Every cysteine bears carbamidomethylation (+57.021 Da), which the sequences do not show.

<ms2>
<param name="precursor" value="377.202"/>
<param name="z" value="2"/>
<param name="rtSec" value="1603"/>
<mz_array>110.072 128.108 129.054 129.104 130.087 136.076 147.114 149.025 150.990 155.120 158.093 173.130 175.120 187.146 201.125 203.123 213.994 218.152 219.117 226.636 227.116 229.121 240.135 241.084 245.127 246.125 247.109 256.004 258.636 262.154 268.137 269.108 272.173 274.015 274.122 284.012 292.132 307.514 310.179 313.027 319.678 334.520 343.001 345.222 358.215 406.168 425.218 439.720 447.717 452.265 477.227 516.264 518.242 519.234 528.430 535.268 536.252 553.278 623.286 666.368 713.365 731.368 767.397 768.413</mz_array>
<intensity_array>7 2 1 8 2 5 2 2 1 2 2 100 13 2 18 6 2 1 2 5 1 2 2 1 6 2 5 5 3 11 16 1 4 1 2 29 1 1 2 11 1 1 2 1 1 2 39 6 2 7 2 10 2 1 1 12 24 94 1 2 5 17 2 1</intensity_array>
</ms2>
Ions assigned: Y immonium at 136.08 | y1-NH3 at 158.09 | a2 at 173.13 | y1 at 175.12 | b2 at 201.13 | y2-NH3 at 245.13 | y2 at 262.15 | y4-H2O(2+) at 268.14 | int. QY at 292.13 | y3 at 425.22 | y4-H2O at 535.27 | y4-NH3 at 536.25 | y4 at 553.28 | y5 at 666.37
Plausible peptides:
#1 SLQYSR (0.99)
Modified residues: none; Explained intensity: 65%; Backbone bonds with an ion: 5 of 5; Protein's organism: Homo sapiens; Observed mass: 752.389 Da

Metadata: The specimen is from Homo sapiens. Cleaved with trypsin. Tandem mass spectra were obtained by HCD.